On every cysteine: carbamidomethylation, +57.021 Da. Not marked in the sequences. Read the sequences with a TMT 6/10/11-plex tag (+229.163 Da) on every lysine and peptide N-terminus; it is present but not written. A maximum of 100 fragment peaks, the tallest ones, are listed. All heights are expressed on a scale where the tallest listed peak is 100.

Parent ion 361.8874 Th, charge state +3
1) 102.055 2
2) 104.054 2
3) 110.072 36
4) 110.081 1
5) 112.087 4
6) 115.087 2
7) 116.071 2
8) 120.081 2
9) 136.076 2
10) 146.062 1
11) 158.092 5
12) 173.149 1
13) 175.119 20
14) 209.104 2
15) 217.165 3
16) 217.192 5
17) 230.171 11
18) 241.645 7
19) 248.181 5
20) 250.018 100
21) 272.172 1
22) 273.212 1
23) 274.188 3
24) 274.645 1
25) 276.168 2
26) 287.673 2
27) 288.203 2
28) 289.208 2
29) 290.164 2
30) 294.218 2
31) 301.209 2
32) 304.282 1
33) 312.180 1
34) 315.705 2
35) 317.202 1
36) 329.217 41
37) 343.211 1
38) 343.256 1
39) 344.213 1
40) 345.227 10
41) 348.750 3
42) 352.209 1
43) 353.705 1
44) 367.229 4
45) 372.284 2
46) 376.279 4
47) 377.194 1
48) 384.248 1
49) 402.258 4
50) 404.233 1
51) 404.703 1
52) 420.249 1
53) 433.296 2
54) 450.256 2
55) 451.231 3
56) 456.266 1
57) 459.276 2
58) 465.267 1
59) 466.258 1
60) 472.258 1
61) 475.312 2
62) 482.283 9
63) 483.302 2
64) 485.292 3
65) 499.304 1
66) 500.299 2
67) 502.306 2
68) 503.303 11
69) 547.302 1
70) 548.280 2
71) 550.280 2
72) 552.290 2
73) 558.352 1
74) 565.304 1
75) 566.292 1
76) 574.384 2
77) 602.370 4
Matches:
1. ATTVHAVR	almost certain, 99%
Modified residues: only the fixed ones
Elemental formula: C44[13C]4H83N14[15N]O13
Monoisotopic mass: 1082.6399 Da
Cleavages seen: 7 of 7
Precursor neutral mass: 1082.640 Da
Residues whose order the peaks leave open: none
Peak assignments: 175.119 y1 | 274.188 y2 | 345.227 y3 | 482.283 y4 | 241.645 y4++ | 301.209 b1 | 402.258 b2 | 503.303 b3 | 602.370 b4 | 158.092 y1-NH3 | 384.248 b2-H2O | 485.292 b3-H2O | 273.212 a1 | 475.312 a3 | 110.072 immonium H | 112.087 immonium R-NH3 | 230.171 cleaved tag

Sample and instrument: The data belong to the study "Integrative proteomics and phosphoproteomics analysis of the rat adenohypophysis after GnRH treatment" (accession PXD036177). Sampled organism(s): Rattus norvegicus. Sample conditions: material: adenohypophysis; multiplexed conditions: negative control and GnRH (gonadorelin) treated. Proteins were proteolysed with trypsin. Setup: Q Exactive HF, HCD.